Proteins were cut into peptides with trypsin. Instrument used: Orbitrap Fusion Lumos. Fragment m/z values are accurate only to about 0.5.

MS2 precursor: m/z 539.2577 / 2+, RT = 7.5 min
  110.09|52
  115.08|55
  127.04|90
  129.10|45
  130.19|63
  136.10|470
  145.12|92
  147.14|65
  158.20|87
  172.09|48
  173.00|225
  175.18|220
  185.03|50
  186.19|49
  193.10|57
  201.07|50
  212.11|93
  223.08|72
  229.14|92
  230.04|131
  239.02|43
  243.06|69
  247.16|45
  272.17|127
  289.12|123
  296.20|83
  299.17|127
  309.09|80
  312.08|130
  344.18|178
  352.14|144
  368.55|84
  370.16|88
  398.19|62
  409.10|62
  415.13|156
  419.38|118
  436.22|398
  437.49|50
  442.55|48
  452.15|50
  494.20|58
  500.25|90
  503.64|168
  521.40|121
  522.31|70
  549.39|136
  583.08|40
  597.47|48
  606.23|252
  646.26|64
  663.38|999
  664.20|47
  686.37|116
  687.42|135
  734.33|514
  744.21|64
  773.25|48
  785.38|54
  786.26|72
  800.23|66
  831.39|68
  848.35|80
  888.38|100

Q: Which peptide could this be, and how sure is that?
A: DGGNAGGIFNR (0.99)

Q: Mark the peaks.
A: a2 145.12; b2 173.00; y1 175.18; b3-18 212.11; b3 230.04; y2-17 272.17; y2 289.12; b4 344.18; b5-17 398.19; b5 415.13; y3 436.22; y4 549.39; y5 606.23; y6-17 646.26; y6 663.38; y6+i 664.20; y7 734.33; y8-17 831.39; y8 848.35; y9-17 888.38

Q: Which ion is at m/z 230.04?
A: What appears at m/z 230.04 is b3, namely the first 3 residues (DGG), charge 1+.

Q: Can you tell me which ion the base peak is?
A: m/z: 663.38 | Ion: y6 | Description: the last 6 residues (GGIFNR), charge 1+

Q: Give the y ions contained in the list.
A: y1, y2, y3, y4, y5, y6, y7 and y8.

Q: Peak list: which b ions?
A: b2, b3, b4 and b5.